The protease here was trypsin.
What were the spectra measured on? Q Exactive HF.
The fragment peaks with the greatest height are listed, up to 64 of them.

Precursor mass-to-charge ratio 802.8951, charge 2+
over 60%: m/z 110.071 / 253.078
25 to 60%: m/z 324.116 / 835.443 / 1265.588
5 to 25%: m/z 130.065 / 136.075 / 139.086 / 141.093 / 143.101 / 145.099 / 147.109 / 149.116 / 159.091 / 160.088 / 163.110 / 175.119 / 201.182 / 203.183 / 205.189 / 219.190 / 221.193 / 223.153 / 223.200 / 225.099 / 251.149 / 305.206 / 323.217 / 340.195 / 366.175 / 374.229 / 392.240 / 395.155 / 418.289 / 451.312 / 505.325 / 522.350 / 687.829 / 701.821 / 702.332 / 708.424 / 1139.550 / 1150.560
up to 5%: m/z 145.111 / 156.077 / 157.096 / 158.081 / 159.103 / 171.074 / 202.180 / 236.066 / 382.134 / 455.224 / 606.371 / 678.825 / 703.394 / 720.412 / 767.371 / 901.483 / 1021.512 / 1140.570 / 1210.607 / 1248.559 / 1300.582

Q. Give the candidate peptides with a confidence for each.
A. (+304.21)-SLTNDWEDHLA, firm

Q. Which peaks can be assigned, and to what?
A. y3 +HLA (340.195) | y4 +D (455.224) | b1 +(+304.21)-S (392.240) | b2 +L (505.325) | b3 +T (606.371) | b4 +N (720.412) | b5 +D (835.443) | b6 +W (1021.512) | b7 +E (1150.560) | b8 +D (1265.588) | b9^2+ +H (701.821) | b4-17 (703.394) | b8-17 (1248.559) | int DHL (366.175) | int EDH (382.134) | imm. H (110.071) | imm. W (159.091)

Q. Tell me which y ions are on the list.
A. y3 and y4.

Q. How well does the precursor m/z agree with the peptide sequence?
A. The error is -1.8 ppm, given a calculated m/z of 802.8965.

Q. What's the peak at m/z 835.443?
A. m/z 835.443: b5, the first 5 residues (SLTND), charge 1+.